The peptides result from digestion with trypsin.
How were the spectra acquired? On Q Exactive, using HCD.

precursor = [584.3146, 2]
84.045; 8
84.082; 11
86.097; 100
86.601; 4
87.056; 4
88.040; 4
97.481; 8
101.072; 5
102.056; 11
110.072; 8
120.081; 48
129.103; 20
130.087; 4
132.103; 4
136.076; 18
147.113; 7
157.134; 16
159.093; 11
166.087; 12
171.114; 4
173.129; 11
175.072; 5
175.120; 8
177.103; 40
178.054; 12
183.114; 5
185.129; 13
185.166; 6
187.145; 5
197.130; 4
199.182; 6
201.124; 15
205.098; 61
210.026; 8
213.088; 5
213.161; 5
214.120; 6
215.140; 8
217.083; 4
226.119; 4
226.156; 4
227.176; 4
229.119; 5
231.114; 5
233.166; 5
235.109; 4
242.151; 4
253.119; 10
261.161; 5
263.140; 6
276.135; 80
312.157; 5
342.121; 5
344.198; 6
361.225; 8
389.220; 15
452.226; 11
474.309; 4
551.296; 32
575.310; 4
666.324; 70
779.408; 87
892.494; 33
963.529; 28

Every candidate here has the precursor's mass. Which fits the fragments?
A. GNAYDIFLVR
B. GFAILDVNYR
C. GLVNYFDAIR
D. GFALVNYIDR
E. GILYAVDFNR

B.

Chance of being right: 0.99
Peak annotations: 86.097 -> imm L/I, 779.408 -> y6+, 276.135 -> b3+, 666.324 -> y5+, 205.098 -> b2+, 120.081 -> imm F, 177.103 -> a2+, 892.494 -> y7+, 551.296 -> y4+, 963.529 -> y8+, 136.076 -> imm Y, 157.134 -> AI-CO internal, 389.220 -> b4+, 201.124 -> LD-CO internal, 185.129 -> AI internal, 452.226 -> y3+, 361.225 -> a4+, 175.120 -> y1+, 199.182 -> IL-CO internal, 214.120 -> VN internal, 229.119 -> LD internal, 227.176 -> IL internal, 88.040 -> imm D, 87.056 -> imm N, 575.310 -> precursor-H2O++